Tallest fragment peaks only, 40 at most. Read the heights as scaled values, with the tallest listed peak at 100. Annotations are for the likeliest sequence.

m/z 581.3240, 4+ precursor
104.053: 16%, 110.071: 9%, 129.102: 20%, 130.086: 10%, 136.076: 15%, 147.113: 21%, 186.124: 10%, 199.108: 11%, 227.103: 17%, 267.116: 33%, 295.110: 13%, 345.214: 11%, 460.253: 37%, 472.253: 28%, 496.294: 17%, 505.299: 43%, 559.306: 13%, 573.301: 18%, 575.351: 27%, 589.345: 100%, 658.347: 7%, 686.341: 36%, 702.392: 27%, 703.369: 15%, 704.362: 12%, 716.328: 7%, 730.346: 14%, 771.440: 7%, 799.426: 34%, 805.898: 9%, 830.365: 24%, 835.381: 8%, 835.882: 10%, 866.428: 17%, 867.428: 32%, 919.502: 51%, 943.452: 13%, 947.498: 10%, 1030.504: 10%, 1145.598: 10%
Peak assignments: y1 (147.113), y8 (919.502), y8++ (460.253), y10 (1145.598), y10++ (573.301), b9++ (505.299), b11++ (589.345), b13++ (702.392), y1-H2O (129.102), y1-NH3 (130.086), b4-NH3 (496.294), int PE-CO (199.108), int PE (227.103), imm. Y (136.076)
Proposed peptide: RRSLQLPASPAPEPSTRPAYK (confidence 0.60)
Measured neutral mass: 2321.267 Da

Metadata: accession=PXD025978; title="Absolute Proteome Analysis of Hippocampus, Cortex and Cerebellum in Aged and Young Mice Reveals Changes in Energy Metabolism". The specimen is from Mus musculus. Recorded for this sample: strain: C57BL/10J; extract: SDS lysate, MED FASP LysC and trypsin digest. Enzymatic digestion was performed using trypsin. Mass spectrometer: Q Exactive HF. Fragmentation method: HCD.